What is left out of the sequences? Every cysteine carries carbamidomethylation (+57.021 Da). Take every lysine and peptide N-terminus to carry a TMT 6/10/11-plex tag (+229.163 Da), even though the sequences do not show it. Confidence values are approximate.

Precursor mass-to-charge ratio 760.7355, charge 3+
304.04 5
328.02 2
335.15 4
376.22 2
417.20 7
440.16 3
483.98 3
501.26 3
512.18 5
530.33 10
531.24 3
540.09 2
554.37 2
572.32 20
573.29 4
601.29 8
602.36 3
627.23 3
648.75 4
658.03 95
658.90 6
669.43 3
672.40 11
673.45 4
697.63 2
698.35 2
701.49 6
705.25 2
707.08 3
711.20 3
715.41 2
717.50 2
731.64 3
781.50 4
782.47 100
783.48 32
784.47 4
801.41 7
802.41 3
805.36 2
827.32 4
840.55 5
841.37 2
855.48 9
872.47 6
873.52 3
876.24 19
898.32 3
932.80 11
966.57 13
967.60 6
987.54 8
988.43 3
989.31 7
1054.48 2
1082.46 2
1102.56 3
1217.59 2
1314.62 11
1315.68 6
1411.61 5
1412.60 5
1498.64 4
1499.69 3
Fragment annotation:
417.20,y3
501.26,b3
530.33,y4
531.24,y4 13C
554.37,b4-18
572.32,b4
573.29,b4 13C
601.29,y5
602.36,y5 13C
658.03,y12^2+
669.43,b5
672.40,y6
673.45,y6 13C
701.49,y13^2+
782.47,b6
783.48,b6 13C
801.41,y7
802.41,y7 13C
840.55,b15^2+
872.47,y8
873.52,y8 13C
876.24,b16^2+
932.80,b17^2+
966.57,b8
967.60,b8 13C
987.54,y9
988.43,y9 13C
1102.56,y10
1217.59,y11
1314.62,y12
1315.68,y12 13C
1498.64,y14
1499.69,y14 13C
What it could be:
#1 ALSAPLPSPDDDAEAALLER [confident, 99%]
Theoretical neutral mass: 2279.1848 Da
Explained intensity: 80%
Bond coverage: 15 of 19
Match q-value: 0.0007

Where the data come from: The sample originates from Pelagomonas calceolata. The proteins underwent trypsin digestion. The spectra come from LTQ Orbitrap Velos, and fragmentation was by CID. Low-resolution MS/MS; allow 0.5 m/z on fragment masses.